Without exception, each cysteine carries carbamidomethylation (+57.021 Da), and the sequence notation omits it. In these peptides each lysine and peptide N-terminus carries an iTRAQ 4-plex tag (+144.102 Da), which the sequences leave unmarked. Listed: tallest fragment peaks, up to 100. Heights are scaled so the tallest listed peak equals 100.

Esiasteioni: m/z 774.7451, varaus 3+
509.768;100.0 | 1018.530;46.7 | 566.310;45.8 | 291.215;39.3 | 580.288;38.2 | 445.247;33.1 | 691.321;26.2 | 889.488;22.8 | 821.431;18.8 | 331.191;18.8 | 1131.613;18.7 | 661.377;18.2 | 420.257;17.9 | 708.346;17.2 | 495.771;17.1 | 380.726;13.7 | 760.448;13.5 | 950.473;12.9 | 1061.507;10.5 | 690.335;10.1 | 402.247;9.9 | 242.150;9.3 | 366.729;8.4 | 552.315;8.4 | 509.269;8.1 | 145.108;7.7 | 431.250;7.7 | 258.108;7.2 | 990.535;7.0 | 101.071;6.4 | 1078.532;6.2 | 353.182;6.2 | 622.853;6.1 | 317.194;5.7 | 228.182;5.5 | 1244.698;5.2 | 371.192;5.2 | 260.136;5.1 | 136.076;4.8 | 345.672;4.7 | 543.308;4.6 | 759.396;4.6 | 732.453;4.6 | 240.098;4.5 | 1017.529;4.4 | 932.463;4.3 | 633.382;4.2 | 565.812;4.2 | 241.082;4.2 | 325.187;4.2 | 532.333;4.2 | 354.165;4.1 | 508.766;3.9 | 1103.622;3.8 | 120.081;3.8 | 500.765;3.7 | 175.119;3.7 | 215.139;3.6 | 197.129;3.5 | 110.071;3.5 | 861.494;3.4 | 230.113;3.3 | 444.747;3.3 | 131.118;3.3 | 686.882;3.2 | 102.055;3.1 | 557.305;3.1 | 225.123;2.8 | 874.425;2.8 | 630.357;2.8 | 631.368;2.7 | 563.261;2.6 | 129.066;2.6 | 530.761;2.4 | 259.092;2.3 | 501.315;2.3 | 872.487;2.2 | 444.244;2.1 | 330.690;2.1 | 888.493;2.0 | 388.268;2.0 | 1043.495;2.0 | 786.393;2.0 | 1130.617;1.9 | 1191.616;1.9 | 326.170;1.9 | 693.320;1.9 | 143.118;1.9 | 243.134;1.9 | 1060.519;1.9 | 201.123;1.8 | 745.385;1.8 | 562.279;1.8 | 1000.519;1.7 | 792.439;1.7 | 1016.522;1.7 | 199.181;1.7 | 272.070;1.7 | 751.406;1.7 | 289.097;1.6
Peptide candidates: {"DKEVEELLQEIQCEK": "99%"}
Precursor mass error: -0.7 ppm
Share of listed intensity explained: 81%
Cleavages seen: 14 of 14
Order not shown by the fragments: none
Identified fragments: [(101.071, "immonium Q"), (102.055, "immonium E"), (145.108, "cleaved tag"), (215.139, "internal-EL-CO"), (225.123, "internal-EL-H2O"), (230.113, "internal-QE-CO"), (240.098, "internal-QE-H2O"), (241.082, "internal-EE-H2O"), (242.150, "internal-LQ"), (243.134, "internal-EL"), (258.108, "internal-QE"), (259.092, "internal-EE"), (260.136, "b1"), (289.097, "internal-QC"), (291.215, "y1"), (331.191, "b3++"), (345.672, "y4-H2O++"), (353.182, "internal-LQE-H2O"), (371.192, "internal-LQE"), (380.726, "b4++"), (402.247, "y2-H2O"), (420.257, "y2"), (445.247, "b5++"), (500.765, "b6-H2O++"), (501.315, "internal-KEV"), (509.768, "b6++"), (530.761, "y7-H2O++"), (532.333, "b2"), (557.305, "b7-H2O++"), (562.279, "y3-H2O"), (563.261, "y3-NH3"), (566.310, "b7++"), (580.288, "y3"), (622.853, "b8++"), (630.357, "internal-KEVE"), (633.382, "a3"), (661.377, "b3"), (686.882, "b9++"), (690.335, "y4-H2O"), (691.321, "y4-NH3"), (708.346, "y4"), (732.453, "a4"), (751.406, "b10++"), (760.448, "b4"), (821.431, "y5"), (861.494, "a5"), (889.488, "b5"), (932.463, "y6-H2O"), (950.473, "y6"), (990.535, "a6"), (1000.519, "b6-H2O"), (1018.530, "b6"), (1060.519, "y7-H2O"), (1061.507, "y7-NH3"), (1078.532, "y7"), (1103.622, "a7"), (1131.613, "b7"), (1191.616, "y8"), (1244.698, "b8")]

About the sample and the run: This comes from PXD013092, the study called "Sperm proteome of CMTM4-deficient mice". The sample under study is from Mus musculus. The sample: material: sperm; itraq mix: Cmtm4 knockout and wild type. Digestion was done with trypsin. Spectra from Q Exactive.